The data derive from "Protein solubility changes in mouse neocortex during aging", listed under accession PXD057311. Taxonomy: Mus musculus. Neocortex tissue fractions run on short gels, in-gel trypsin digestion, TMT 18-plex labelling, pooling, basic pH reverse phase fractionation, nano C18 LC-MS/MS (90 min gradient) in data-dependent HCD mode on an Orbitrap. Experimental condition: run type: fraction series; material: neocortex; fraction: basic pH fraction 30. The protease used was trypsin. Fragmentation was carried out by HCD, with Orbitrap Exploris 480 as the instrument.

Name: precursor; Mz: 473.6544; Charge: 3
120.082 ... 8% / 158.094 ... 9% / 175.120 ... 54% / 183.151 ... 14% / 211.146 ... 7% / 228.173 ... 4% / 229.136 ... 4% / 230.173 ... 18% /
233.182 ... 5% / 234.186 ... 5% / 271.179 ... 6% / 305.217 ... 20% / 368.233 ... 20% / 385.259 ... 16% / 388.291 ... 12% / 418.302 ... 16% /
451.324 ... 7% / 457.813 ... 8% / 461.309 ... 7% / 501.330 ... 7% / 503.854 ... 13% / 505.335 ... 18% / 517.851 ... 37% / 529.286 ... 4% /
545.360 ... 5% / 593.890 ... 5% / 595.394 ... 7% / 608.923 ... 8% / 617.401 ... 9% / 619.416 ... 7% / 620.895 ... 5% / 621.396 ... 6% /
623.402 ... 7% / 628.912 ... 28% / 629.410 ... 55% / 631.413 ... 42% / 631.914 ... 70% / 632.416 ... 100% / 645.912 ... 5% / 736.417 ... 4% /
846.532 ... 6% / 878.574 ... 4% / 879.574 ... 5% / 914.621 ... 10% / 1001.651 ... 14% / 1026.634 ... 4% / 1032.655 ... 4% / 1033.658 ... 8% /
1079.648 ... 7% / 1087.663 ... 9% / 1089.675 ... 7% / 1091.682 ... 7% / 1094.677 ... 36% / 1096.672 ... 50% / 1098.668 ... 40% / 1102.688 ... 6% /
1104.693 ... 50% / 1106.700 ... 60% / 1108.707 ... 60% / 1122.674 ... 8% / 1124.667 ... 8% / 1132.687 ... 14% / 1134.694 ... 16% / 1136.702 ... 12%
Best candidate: [+304.2071]-LSPK[+304.2071]PLR
P(correct): 90%
Precursor mass error: +10.4 ppm
Bond coverage: 4 of 6
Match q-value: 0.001
Protein's organism: Mus musculus
Explained peaks: y1 = 175.120, y3 = 385.259, y5 = 914.621, y5^2 = 457.813, y6 = 1001.651, y6^2 = 501.330, b1 = 418.302, b2 = 505.335, b4^2 = 517.851, y1-NH3 = 158.094, y2-NH3 = 271.179, y3-NH3 = 368.233, cleaved tag = 305.217